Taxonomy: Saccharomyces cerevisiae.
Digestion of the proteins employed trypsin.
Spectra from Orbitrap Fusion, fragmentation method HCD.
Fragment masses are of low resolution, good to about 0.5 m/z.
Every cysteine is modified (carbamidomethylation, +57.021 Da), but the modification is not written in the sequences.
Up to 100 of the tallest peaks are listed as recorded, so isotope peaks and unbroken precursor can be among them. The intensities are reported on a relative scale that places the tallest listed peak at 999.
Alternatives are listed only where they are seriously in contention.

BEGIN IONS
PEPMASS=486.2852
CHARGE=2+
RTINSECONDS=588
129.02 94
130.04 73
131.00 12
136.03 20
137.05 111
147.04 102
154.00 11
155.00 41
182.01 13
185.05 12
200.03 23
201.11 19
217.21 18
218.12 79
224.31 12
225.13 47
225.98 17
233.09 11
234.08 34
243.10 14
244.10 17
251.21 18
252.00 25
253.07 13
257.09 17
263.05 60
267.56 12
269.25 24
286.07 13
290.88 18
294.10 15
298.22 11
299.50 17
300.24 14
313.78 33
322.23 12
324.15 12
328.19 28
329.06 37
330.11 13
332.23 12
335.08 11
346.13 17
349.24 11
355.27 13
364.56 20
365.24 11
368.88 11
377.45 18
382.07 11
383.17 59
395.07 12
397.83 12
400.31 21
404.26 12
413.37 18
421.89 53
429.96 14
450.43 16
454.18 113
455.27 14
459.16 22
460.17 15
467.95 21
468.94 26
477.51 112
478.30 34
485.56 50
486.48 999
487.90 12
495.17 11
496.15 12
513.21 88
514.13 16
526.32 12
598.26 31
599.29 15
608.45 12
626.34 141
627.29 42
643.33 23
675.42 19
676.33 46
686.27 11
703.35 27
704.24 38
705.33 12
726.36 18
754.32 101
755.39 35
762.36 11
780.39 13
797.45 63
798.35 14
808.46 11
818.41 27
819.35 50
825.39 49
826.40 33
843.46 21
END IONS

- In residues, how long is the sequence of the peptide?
  A total of 8 residues.

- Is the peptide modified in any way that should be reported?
  The answer is no.

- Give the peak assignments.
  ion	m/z
y1+	147.04
y2+	218.12
y3+	346.13
y4+	459.16
y6+	686.27
y7++	421.89
b2+	286.07
b4+	513.21
b5+	626.34
b6+	754.32
b7+	825.39
y1-H2O+	129.02
b3-H2O+	382.07
b3-NH3+	383.17
b4-H2O+	495.17
b4-NH3+	496.15
precursor-H2O++	477.51
b4+ iso1	514.13
b5+ iso1	627.29
b6+ iso1	755.39
b7+ iso1	826.40

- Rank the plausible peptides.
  {"ERNIIQAK": "confident, 99%"}

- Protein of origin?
  Large ribosomal subunit protein uL30A (RPL7A, P05737), residues 59 to 66; number of other genes with the same peptide: 1.